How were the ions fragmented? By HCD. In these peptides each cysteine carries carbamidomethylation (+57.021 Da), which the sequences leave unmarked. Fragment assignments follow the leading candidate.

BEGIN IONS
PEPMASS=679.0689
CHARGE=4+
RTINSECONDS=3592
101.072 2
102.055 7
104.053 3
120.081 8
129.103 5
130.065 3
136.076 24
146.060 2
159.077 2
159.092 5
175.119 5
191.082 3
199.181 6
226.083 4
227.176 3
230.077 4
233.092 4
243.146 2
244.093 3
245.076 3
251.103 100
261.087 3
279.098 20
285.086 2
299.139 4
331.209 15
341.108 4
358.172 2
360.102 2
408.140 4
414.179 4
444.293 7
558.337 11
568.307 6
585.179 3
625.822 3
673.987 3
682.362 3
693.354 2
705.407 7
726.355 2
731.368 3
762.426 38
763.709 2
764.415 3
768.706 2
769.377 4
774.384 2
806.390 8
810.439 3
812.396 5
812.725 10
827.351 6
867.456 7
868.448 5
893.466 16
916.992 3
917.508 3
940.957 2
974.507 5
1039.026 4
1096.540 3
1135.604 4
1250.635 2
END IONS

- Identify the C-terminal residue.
  Leucine or isoleucine (L/I).

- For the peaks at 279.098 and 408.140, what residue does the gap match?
  The separation is 129.042, consistent with glutamate (E) at residue mass 129.043.

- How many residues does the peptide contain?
  23 residues long.

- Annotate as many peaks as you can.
  a2 251.103
Imm-Y 136.076
b2 279.098
y21 3+ M+1 812.725
Imm-F 120.081
y15 2+ 867.456
y4 444.293
y10 2+ 568.307
y21 3+ 812.396
y17 2+ 974.507
y20 3+ 769.377
y10 1135.604
b3 408.140
y18 2+ 1039.026
y19 2+ 1096.540
y11 2+ 625.822
y14 2+ 810.439
y16 2+ 916.992
y19 3+ 731.368
DE internal 245.076
Imm-M 104.053
b2-H2O 261.087
y12 2+ 682.362
y11 1250.635
DED internal 360.102

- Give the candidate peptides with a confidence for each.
  DYENDEDVNKQLDKMGFN(deam)IGVRL
Posterior probability: 0.90
Other contenders: none close

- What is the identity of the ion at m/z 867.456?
  The peak at m/z 867.456 is y15 2+: the last 15 residues (NKQLDKMGFNIGVRL), charge 2+.

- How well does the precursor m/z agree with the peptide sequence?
  Since the calculated m/z is 679.0748, the error works out to -8.7 ppm.

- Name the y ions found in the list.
  y4, y10, y11, y12, y14, y15, y16, y17, y18, y19, y20 and y21.